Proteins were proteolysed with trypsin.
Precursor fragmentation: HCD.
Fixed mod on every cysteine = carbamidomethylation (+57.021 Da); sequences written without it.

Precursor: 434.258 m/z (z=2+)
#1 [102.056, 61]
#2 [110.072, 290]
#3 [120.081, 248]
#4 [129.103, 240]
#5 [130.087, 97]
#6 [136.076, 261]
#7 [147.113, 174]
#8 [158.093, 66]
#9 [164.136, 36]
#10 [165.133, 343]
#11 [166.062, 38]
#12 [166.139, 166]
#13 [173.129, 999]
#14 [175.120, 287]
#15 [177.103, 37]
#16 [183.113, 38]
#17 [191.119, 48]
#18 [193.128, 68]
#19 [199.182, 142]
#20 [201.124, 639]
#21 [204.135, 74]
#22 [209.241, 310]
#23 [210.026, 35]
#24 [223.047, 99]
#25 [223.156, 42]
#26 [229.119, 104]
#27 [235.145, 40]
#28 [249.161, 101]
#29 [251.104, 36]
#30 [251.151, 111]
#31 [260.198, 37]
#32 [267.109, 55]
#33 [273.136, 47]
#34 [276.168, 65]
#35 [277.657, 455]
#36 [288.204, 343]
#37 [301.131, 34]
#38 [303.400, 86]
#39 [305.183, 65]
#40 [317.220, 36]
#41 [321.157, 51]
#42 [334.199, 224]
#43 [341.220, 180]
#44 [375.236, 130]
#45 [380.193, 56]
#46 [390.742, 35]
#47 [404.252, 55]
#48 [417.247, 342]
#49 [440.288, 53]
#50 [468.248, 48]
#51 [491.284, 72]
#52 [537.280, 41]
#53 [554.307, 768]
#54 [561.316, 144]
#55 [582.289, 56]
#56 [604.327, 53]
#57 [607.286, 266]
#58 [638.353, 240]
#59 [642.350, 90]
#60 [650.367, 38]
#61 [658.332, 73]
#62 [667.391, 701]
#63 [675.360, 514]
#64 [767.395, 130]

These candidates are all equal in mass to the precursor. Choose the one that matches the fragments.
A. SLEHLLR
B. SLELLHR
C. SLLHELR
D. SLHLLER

Candidate C: SLLHELR. Totals of matched b and y ions: 6 for A, 5 for B, 9 for C and 6 for D.

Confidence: 99%
Annotation: y1 at 175.12 | y2 at 288.20 | y3 at 417.25 | y4 at 554.31 | y4^2 at 277.66 | y5 at 667.39 | y5^2 at 334.20 | y6^2 at 390.74 | b2 at 201.12 | y1-17 at 158.09 | y4-17 at 537.28 | y5-17 at 650.37 | b2-18 at 183.11 | a2 at 173.13 | int. LH-28 at 223.16 | int. LH at 251.15 | int. HE at 267.11 | int. LHE at 380.19 | immonium E at 102.06 | immonium H at 110.07